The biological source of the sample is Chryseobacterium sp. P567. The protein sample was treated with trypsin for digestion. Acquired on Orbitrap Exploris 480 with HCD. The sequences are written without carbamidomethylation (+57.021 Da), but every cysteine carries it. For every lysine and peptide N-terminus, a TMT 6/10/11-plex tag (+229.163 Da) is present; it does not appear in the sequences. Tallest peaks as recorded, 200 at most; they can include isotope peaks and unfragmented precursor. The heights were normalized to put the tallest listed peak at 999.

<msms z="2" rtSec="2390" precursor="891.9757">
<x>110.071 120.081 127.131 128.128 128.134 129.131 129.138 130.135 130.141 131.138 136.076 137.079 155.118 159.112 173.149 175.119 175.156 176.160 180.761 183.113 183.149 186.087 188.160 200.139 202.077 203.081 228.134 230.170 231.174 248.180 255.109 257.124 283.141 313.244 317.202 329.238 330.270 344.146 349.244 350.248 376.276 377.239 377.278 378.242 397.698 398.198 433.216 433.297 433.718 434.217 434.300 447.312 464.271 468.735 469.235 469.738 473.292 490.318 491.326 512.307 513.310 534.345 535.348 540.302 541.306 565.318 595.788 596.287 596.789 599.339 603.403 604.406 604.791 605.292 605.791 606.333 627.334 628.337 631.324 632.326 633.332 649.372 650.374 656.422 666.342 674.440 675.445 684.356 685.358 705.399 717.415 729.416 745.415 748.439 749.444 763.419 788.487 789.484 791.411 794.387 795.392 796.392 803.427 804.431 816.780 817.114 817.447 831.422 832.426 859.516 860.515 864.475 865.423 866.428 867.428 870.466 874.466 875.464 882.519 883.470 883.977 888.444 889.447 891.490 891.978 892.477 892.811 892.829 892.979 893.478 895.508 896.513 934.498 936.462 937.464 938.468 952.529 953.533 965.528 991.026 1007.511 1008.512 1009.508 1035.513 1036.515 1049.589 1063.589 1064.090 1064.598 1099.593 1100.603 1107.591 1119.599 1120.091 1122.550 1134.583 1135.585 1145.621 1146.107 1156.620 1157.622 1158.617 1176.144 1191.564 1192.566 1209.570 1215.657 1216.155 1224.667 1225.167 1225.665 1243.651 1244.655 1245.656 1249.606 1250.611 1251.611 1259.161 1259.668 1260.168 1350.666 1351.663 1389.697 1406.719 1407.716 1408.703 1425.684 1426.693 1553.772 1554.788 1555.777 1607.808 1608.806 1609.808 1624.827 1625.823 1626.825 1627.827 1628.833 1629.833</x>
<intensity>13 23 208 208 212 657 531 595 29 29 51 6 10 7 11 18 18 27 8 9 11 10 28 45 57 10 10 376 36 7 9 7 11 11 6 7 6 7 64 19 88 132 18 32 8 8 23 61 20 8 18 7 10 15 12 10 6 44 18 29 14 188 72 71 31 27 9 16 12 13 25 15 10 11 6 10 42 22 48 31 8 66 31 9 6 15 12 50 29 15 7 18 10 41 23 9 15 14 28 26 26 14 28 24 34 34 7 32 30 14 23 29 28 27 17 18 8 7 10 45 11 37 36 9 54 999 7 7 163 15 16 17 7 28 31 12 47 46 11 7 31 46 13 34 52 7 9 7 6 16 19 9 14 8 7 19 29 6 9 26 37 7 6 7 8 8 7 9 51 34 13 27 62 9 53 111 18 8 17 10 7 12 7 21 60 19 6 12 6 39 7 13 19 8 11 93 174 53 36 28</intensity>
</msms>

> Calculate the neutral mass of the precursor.
By the relation M = (m/z − 1.00728) × 2, M is 1781.937 Da.

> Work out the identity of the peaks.
y1	376.276
y2	433.297
y3	534.345
y4	649.372
y5	748.439
y6	895.508
y7	952.529
y8	1099.593
y9	1156.620
y10	1243.651
y11	1406.719
b1	377.239
b2	540.302
b3	627.334
b4	684.356
b5	831.422
b6	888.444
b7	1035.513
b8	1134.583
b9	1249.606
b10	1350.666
y11-NH3	1389.697
b4-H2O	666.342
a1	349.244
a2	512.307
a3	599.339
a5	803.427
parent-NH3++	883.470
parent++	891.978
Imm-F	120.081
Imm-Y	136.076
intact tag	230.170
tag reporter	127.131
tag reporter	128.128
tag reporter	128.134
tag reporter	129.131
tag reporter	129.138
tag reporter	130.135
tag reporter	130.141
tag reporter	131.138
Imm-Y iso1	137.079
intact tag iso1	231.174
a1 iso1	350.248
y1 iso1	377.278
b1 iso1	378.242
y2 iso1	434.300
a2 iso1	513.310
y3 iso1	535.348
b2 iso1	541.306
b3 iso1	628.337
y4 iso1	650.374
b4 iso1	685.358
y5 iso1	749.444
a5 iso1	804.431
b5 iso1	832.426
parent-NH3++ iso1	883.977
b6 iso1	889.447
y6 iso1	896.513
y7 iso1	953.533
y8 iso1	1100.603

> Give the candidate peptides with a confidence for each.
FYSGFGFVDTGK
P(correct): 99%